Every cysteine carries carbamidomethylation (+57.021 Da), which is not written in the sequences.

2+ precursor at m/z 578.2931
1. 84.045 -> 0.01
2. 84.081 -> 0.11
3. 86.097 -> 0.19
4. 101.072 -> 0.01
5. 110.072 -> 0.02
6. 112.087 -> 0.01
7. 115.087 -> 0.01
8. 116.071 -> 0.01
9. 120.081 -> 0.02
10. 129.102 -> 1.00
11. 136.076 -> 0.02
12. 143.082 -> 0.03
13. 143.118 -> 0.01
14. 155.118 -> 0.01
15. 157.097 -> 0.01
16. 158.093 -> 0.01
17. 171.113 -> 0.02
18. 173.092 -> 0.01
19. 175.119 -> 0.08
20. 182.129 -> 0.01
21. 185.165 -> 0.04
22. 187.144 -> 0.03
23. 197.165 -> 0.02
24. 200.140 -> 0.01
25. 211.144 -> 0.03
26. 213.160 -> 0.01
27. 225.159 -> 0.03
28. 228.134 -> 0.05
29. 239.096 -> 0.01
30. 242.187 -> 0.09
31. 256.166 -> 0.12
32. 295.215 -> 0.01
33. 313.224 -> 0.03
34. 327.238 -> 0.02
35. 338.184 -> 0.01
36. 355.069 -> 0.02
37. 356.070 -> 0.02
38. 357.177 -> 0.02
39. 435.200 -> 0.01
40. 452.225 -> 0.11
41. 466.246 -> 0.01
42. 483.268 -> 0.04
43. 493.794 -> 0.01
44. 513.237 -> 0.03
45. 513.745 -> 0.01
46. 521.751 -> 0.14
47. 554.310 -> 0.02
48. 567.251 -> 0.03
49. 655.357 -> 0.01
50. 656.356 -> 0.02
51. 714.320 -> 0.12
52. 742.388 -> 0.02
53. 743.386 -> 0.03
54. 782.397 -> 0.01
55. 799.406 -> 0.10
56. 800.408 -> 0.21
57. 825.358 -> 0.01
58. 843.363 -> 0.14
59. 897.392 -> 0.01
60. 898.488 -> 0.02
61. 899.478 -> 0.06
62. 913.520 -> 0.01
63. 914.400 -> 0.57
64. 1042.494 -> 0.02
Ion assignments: y1 +R (175.119); y2 +Y (338.184); y3 +N (452.225); y4 +D (567.251); y5 +F (714.320); y6 +E (843.363); y7 +A (914.400); y8 +K (1042.494); y8 2+ (521.751); b2 +LK (242.187); b3 +A (313.224); y1-NH3 (158.093); y3-NH3 (435.200); y6-H2O (825.358); y8-NH3 2+ (513.237); b2-NH3 (225.159); b3-H2O (295.215); internal KA (200.140); immonium E-H2O (84.045); immonium K-NH3 (84.081); immonium L/I (86.097); immonium R-NH3 (112.087); immonium F (120.081); immonium Y (136.076)
Candidates: {"LKAEFDNYR": "99%"}
Modifications: none; Formula: C52H78N14O16; Theoretical neutral mass: 1154.5720 Da; Error: -0.3 ppm; Share of listed intensity explained: 46%; From protein: Protein GrpE (grpE, Q0RBC3)

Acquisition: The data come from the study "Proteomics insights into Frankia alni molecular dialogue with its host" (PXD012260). Organism(s): Frankia alni ACN14a. Proteolytic enzyme: trypsin. The peptides were measured on Q Exactive.